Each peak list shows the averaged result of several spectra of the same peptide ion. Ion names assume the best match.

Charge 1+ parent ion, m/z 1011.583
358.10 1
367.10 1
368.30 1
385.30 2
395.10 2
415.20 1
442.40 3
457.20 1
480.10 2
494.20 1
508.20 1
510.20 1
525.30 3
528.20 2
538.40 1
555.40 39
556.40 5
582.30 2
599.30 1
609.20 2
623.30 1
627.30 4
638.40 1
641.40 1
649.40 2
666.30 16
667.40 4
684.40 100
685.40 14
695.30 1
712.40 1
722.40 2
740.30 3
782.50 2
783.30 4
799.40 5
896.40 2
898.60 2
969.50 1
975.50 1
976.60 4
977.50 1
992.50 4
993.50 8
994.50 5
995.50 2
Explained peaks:
684.40 → y6
555.40 → y5
666.30 → y6-H2O
685.40 → y6+i
993.50 → precursor-H2O
556.40 → y5+i
799.40 → y7
627.30 → b6
667.40 → y6-H2O+i
Interpretation: IVDEIGLPR
Confidence: 99%
Also possible: n/a
Modifications: none
Molecular formula: C45H78N12O14
Calculated mass: 1010.5760 Da
Residues the ladder does not order: I1-V2, I5-G6, L7-R9

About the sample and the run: The sample was prepared from Escherichia coli. The peptide ions were fragmented by CID. Low-resolution MS/MS; allow 0.5 m/z on fragment masses.